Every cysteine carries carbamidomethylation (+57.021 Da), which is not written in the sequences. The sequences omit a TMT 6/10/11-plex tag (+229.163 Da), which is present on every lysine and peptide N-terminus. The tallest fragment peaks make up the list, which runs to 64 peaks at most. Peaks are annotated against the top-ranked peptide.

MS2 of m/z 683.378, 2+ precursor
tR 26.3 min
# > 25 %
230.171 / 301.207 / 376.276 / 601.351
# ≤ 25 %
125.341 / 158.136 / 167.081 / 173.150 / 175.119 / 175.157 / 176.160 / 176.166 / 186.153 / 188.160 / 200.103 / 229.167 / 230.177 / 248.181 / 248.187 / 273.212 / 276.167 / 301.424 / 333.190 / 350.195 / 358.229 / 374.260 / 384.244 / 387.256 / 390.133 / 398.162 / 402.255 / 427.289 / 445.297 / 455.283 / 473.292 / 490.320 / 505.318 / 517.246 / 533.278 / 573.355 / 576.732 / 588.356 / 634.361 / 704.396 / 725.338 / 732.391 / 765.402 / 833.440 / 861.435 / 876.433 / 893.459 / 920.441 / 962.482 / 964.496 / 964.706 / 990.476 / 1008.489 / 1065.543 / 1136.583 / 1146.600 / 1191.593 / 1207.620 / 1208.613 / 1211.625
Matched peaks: 376.276 = y1, 505.318 = y2, 634.361 = y3, 765.402 = y4, 893.459 = y5, 964.496 = y6, 1065.543 = y7, 533.278 = y7^2, 301.207 = b1, 402.255 = b2, 473.292 = b3, 601.351 = b4, 732.391 = b5, 861.435 = b6, 990.476 = b7, 876.433 = y5-NH3, 384.244 = b2-H2O, 455.283 = b3-H2O, 273.212 = a1, 374.260 = a2, 445.297 = a3, 573.355 = a4, 704.396 = a5, 833.440 = a6, 962.482 = a7, 200.103 = int. AQ, 390.133 = int. MEE, 230.171 = whole tag
Putative IDs:
#1 ATAQMEEK (99%)
Elemental formula: C52[13C]8H102N12[15N]2O19S | Theoretical neutral mass: 1364.7375 Da | Intensity explained: 69% | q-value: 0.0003 | Protein match: Microtubule-associated serine/threonine-protein kinase 1 (Mast1, Q9R1L5) | Organism: Mus musculus | Measured neutral mass: 1364.741 Da | Order taken from the database: none

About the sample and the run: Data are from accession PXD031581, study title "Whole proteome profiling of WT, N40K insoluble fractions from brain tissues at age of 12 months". Source organism: Mus musculus. Sample conditions: run type: fraction series; material: hippocampus; time: 12 months of age; extract: RIPA-insoluble fraction (8 M urea, 2% SDS); tmt mix: wild type and N40K transgenic; fraction: 32. Enzymatic digestion was performed using trypsin. For these measurements the instrument was Q Exactive HF and fragmentation was done by HCD.